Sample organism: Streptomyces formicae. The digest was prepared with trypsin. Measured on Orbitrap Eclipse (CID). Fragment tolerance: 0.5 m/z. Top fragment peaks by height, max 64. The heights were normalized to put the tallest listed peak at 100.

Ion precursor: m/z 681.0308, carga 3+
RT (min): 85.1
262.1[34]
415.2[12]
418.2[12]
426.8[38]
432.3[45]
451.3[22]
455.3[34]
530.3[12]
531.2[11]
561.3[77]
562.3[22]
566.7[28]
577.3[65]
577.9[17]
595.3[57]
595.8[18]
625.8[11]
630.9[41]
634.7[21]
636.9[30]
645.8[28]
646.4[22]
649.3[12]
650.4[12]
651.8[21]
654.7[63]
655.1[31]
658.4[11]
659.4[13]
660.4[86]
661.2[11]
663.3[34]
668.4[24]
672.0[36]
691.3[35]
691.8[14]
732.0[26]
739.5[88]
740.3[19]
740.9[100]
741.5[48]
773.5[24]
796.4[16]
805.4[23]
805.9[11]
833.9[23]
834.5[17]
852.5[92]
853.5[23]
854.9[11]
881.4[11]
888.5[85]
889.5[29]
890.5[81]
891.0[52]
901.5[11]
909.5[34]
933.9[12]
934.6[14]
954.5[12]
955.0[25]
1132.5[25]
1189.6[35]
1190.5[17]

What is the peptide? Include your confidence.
{"[TMTpro]-LSYALGDEDLVEGISR": "almost certain"}

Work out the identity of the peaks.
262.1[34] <y2>
415.2[12] <y4-NH3>
418.2[12] <b1>
426.8[38] <?>
432.3[45] <y4>
451.3[22] <?>
455.3[34] <?>
530.3[12] <?>
531.2[11] <?>
561.3[77] <y5>
562.3[22] <y5+i>
566.7[28] <y10(2+)>
577.3[65] <b8(2+)>
577.9[17] <?>
595.3[57] <y11(2+)>
595.8[18] <?>
625.8[11] <b9-H2O(2+)>
630.9[41] <?>
634.7[21] <b9(2+)>
636.9[30] <?>
645.8[28] <?>
646.4[22] <?>
649.3[12] <?>
650.4[12] <?>
651.8[21] <y12(2+)>
654.7[63] <?>
655.1[31] <?>
658.4[11] <?>
659.4[13] <?>
660.4[86] <y6>
661.2[11] <y6+i>
663.3[34] <?>
668.4[24] <b3>
672.0[36] <?>
691.3[35] <b10(2+)>
691.8[14] <?>
732.0[26] <b11-H2O(2+)>
739.5[88] <b4>
740.3[19] <b4+i>
740.9[100] <b11(2+)>
741.5[48] <?>
773.5[24] <y7>
796.4[16] <b12-H2O(2+)>
805.4[23] <b12(2+)>
805.9[11] <?>
833.9[23] <b13(2+)>
834.5[17] <?>
852.5[92] <b5>
853.5[23] <b5+i>
854.9[11] <?>
881.4[11] <?>
888.5[85] <y8>
889.5[29] <y8+i>
890.5[81] <b14(2+)>
891.0[52] <?>
901.5[11] <?>
909.5[34] <b6>
933.9[12] <b15(2+)>
934.6[14] <?>
954.5[12] <?>
955.0[25] <?>
1132.5[25] <y10>
1189.6[35] <y11>
1190.5[17] <y11+i>

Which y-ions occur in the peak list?
y2, y4, y5, y6, y7, y8, y10, y11 and y12.

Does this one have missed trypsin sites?
None present.

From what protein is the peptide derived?
Aminotransferase (KY5_4777c, A0A291QEE0), residues 395 to 410.